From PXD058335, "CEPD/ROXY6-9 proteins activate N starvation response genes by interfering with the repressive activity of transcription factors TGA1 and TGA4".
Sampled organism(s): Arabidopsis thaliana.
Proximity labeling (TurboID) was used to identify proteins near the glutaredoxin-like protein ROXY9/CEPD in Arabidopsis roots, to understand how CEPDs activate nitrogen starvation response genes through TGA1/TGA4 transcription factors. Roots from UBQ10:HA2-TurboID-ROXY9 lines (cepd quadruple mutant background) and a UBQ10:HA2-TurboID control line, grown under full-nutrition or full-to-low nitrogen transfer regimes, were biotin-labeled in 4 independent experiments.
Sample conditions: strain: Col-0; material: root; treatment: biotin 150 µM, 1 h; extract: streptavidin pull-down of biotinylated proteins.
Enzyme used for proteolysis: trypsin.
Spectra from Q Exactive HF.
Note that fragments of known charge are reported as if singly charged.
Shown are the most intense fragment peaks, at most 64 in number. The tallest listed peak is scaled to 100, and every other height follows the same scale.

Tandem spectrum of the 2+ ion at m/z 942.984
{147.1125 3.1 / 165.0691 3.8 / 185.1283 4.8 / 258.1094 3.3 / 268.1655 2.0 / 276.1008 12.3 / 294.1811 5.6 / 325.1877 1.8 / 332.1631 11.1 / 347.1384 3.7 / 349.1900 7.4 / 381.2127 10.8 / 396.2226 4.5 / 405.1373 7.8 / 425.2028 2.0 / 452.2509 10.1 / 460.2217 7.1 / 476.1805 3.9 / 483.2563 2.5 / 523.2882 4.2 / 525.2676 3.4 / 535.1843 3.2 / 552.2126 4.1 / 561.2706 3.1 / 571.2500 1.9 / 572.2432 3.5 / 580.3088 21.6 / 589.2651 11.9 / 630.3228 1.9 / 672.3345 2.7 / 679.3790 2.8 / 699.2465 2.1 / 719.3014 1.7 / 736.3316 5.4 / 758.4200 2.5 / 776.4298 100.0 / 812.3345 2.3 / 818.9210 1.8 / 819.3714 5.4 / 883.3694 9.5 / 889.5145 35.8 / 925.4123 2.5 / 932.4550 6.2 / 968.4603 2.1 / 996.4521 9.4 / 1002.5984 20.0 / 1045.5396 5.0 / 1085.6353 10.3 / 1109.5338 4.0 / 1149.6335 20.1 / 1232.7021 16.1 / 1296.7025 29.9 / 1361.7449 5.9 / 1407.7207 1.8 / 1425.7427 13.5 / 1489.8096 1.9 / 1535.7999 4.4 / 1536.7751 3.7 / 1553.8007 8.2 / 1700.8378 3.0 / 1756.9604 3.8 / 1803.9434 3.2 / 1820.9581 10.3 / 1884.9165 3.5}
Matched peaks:
147.1125 y(1)
294.1811 y(2)
381.2127 y(3)
452.2509 y(4)
523.2882 y(5)
580.3088 y(6)
679.3790 y(7)
776.4298 y(8)
889.5145 y(9)
1002.5984 y(10)
1149.6335 y(11)
1296.7025 y(12)
1425.7427 y(13)
1553.8007 y(14)
1700.8378 y(15)
185.1283 b(2)
332.1631 b(3)
460.2217 b(4)
589.2651 b(5)
736.3316 b(6)
883.3694 b(7)
996.4521 b(8)
1109.5338 b(9)
758.4200 y(8)-H2O
1085.6353 y(11)-CH4SO
1232.7021 y(12)-CH4SO
1361.7449 y(13)-CH4SO
1489.8096 y(14)-CH4SO
1535.7999 y(14)-H2O
1536.7751 y(14)-NH3
268.1655 b(3)-CH4SO
396.2226 b(4)-CH4SO
525.2676 b(5)-CH4SO
571.2500 b(5)-H2O
572.2432 b(5)-NH3
672.3345 b(6)-CH4SO
719.3014 b(6)-NH3
819.3714 b(7)-CH4SO
932.4550 b(8)-CH4SO
1045.5396 b(9)-CH4SO
561.2706 a(5)
968.4603 a(8)
258.1094 int. QE
276.1008 int. M(+15.99)Q
325.1877 int. PVGA
347.1384 int. AM(+15.99)Q
476.1805 int. AM(+15.99)QE
483.2563 int. PVGAAS
552.2126 int. M(+15.99)QEF
Candidate: LAM(+15.99)QEFM(+15.99)ILPVGAASFK
Assignment confidence: 99%
Mods: oxidation on M3 and oxidation on M7 | Formula: C86H137N19O24S2 | Theoretical neutral mass: 1883.9525 Da | Share of listed intensity explained: 89% | Neutral mass: 1883.953 Da | Stretches of unproven order: L1-A2